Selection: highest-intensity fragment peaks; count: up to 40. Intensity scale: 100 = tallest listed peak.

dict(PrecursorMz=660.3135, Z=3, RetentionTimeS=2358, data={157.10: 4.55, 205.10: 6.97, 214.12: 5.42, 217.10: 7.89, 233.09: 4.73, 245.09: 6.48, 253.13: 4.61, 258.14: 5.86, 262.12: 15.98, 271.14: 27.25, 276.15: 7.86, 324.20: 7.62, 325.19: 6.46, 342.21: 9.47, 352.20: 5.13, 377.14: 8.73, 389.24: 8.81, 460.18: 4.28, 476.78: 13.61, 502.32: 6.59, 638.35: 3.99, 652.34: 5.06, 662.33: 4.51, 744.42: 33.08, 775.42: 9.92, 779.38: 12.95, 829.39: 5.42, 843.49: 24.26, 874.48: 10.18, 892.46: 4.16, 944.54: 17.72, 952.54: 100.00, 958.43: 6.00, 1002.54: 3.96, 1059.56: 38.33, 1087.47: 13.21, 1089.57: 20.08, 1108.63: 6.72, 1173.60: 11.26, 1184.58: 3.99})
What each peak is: y6 = 779.38, y7 +I = 892.46, b6 = 829.39, b7 +E = 958.43, b8 +E = 1087.47
Best match: WRIDEEEEIYQFHGK
Match probability: 90%
Chemical formula: C90H127N23O28; Monoisotopic mass: 1977.9221 Da; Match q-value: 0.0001; Protein match: Protein PER1 (PER1, P25625); Neutral mass: 1977.919 Da; Order not fixed by the main ion series: W1-E6, Y10-K15
Looks chimeric with: FNDTVNQLLEK [z=2] - b2 = 262.12, y2 = 276.15, b3 = 377.14, y3 = 389.24, y4 = 502.32, y6 = 744.42, y7 = 843.49, y8 = 944.54, y9 = 1059.56, y10 = 1173.60

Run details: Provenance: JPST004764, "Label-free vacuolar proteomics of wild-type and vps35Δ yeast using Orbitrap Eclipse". Sample origin: Saccharomyces cerevisiae. The sample was digested using trypsin. Mass spectrometer Orbitrap Eclipse, fragmentation HCD.